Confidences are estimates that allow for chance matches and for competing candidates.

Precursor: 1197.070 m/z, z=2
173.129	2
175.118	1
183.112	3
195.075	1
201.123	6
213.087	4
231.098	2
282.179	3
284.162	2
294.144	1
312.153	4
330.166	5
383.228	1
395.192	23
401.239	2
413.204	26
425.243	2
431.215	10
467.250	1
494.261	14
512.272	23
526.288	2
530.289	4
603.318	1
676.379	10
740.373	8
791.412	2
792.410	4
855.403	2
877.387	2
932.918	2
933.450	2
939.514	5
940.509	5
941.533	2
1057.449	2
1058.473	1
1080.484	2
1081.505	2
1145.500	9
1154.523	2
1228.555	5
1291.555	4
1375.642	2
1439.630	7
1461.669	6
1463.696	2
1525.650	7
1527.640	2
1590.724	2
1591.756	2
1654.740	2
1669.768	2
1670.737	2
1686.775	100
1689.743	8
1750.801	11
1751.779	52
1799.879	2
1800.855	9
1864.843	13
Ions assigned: 175.118 is y1 | 213.087 is b2-H2O | 231.098 is b2 | 312.153 is b3-H2O | 330.166 is b3 | 401.239 is internal TVTV | 413.204 is b4-H2O | 431.215 is b4 | 512.272 is b5-H2O | 530.289 is b5 | 676.379 is y6-CH4SO | 740.373 is y6 | 855.403 is y7 | 1057.449 is y9 | 1291.555 is y11 | 1461.669 is y13-CH4SO | 1525.650 is y13 | 1686.775 is y16-CH4SO | 1750.801 is y16
Best match: ETVTVLPGASFFSSDDSFAM[+15.9949]IR
Confidence in the match: secure, 99%
Modified residues: oxidation on M20
Formula: C106H161N25O36S
Matched intensity: 52%
Protein match: Succinyl-CoA:3-ketoacid-coenzyme A transferase (LOC113502260, A0A7E5WHC6)
Order taken from the database: E1-T2, P7-A9, S10-F11, F12-S13, S14-D15, S17-I21

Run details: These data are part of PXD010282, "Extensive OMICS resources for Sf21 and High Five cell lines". Species in the dataset: Spodoptera frugiperda and Trichoplusia ni. Experimental condition: strain: High Five; material: cells; extract: tryptic peptides, high pH reversed-phase prefractionated; method: MaxQuant Andromeda peak list, HCD FTMS. Digestion was done with trypsin. Peaks come from MaxQuant's processed lists, in which most multiply charged fragments are given as 1+.